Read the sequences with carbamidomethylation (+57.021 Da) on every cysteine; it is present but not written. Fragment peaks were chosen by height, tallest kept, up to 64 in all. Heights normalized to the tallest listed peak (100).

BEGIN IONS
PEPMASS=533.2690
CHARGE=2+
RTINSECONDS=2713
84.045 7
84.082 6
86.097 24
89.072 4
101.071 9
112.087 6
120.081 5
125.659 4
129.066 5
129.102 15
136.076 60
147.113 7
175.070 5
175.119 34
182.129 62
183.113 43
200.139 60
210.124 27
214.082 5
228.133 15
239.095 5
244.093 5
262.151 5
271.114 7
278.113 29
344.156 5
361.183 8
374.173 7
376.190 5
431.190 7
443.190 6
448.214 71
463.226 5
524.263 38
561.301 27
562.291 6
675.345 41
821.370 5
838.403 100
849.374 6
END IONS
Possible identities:
#1 QVYNISGER, 0.99
Mods: none
Calculated monoisotopic mass: 1064.5251 Da
Error: -1.5 ppm
Backbone bonds with an ion: 6 of 8
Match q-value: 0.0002
Species: Chlamydomonas reinhardtii
Assignments: 84.045 [Imm-E-H2O] | 86.097 [Imm-L/I] | 101.071 [a1] | 112.087 [Imm-R-NH3] | 136.076 [Imm-Y] | 175.119 [y1] | 200.139 [a2] | 210.124 [b2-H2O] | 228.133 [b2] | 278.113 [int YN] | 344.156 [y3-NH3] | 361.183 [y3] | 374.173 [b3-NH3] | 431.190 [y4-NH3] | 448.214 [y4] | 524.263 [precursor-H2O 2+] | 561.301 [y5] | 675.345 [y6] | 821.370 [y7-NH3] | 838.403 [y7]

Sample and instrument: Origin (species): Chlamydomonas reinhardtii. Conditions of this sample: material: soluble secretome of mating gametes; extract: SDS-PAGE gel slice, tryptic digest. Peptides were produced with trypsin as the protease. Spectrometer: Orbitrap Fusion.